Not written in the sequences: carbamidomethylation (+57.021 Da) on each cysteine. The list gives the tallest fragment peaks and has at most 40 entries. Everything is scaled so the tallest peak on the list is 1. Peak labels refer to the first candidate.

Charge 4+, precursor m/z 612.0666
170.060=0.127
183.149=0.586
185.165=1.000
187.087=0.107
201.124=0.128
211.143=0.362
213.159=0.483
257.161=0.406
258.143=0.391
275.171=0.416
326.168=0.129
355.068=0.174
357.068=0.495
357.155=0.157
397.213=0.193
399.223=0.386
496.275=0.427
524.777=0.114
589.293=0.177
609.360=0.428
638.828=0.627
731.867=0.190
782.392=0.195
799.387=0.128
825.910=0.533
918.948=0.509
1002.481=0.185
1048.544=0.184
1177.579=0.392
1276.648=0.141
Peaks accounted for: y2 at 275.171, y8 at 1048.544, y8 2+ at 524.777, y9 at 1177.579, y9 2+ at 589.293, y10 at 1276.648, y10 2+ at 638.828, y11 2+ at 731.867, y12 2+ at 782.392, y13 2+ at 825.910, y14 2+ at 918.948, b2 at 213.159, b4 at 399.223, b5 at 496.275, b6 at 609.360, y2-H2O at 257.161, y2-NH3 at 258.143, y3-NH3 2+ at 187.087, a2 at 185.165, internal PI-CO at 183.149, internal PI at 211.143, internal DPI at 326.168
Peptide call: VIADPIWSTWVEYERPIDQK
How sure: 0.99
Also possible: none
Mods: none; Formula: C114H169N27O33; Explained intensity: 84%; Bonds covered: 11 of 19; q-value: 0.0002

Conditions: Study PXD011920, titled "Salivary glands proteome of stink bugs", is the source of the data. Digestion: trypsin. The data come from Q Exactive Plus.